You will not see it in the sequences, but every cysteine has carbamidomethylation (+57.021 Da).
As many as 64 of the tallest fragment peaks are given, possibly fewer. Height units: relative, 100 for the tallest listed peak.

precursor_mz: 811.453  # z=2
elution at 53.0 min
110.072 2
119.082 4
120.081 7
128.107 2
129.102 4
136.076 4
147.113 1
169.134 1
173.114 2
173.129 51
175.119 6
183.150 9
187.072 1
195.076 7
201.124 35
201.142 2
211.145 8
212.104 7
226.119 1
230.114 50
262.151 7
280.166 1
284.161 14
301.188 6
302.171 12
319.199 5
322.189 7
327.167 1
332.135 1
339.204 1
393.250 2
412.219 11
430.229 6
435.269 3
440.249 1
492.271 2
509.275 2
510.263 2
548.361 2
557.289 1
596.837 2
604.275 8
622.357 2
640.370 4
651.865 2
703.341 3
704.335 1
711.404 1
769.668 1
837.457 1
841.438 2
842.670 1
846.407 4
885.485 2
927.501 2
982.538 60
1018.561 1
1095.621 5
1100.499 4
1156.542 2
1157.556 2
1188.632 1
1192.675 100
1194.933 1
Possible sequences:
- SITQPLPSSYLIFR (99%)
Chemical formula: C76H120N18O21; Theoretical neutral mass: 1620.8875 Da; Explained intensity: 83%; Cleavages seen: 10 of 13; Protein: Oxysterol-binding protein-related protein 5 (OSBPL5, Q9H0X9); Protein's organism: Homo sapiens; Precursor neutral mass: 1620.891 Da; Order not fixed by the main ion series: S1-I2, S8-Y10
Peaks accounted for:
110.072 2 "?"
119.082 4 "?"
120.081 7 "immonium F"
128.107 2 "?"
129.102 4 "?"
136.076 4 "immonium Y"
147.113 1 "?"
169.134 1 "?"
173.114 2 "?"
173.129 51 "a2"
175.119 6 "y1"
183.150 9 "internal PL-CO"
187.072 1 "?"
195.076 7 "?"
201.124 35 "b2"
201.142 2 "?"
211.145 8 "internal PL"
212.104 7 "internal TQ-H2O"
226.119 1 "internal QP"
230.114 50 "internal TQ"
262.151 7 "?"
280.166 1 "?"
284.161 14 "b3-H2O"
301.188 6 "?"
302.171 12 "b3"
319.199 5 "?"
322.189 7 "y2"
327.167 1 "internal TQP"
332.135 1 "?"
339.204 1 "internal QPL"
393.250 2 "?"
412.219 11 "b4-H2O"
430.229 6 "b4"
435.269 3 "y3"
440.249 1 "internal ITQP"
492.271 2 "?"
509.275 2 "b5-H2O"
510.263 2 "b5-NH3"
548.361 2 "y4"
557.289 1 "?"
596.837 2 "y10++"
604.275 8 "?"
622.357 2 "b6-H2O"
640.370 4 "b6"
651.865 2 "y11-H2O++"
703.341 3 "?"
704.335 1 "?"
711.404 1 "y12++"
769.668 1 "?"
837.457 1 "?"
841.438 2 "?"
842.670 1 "?"
846.407 4 "?"
885.485 2 "y7"
927.501 2 "?"
982.538 60 "y8"
1018.561 1 "?"
1095.621 5 "y9"
1100.499 4 "?"
1156.542 2 "?"
1157.556 2 "?"
1188.632 1 "?"
1192.675 100 "y10"
1194.933 1 "?"

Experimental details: Species sampled: Homo sapiens. Method used for fragmentation: HCD.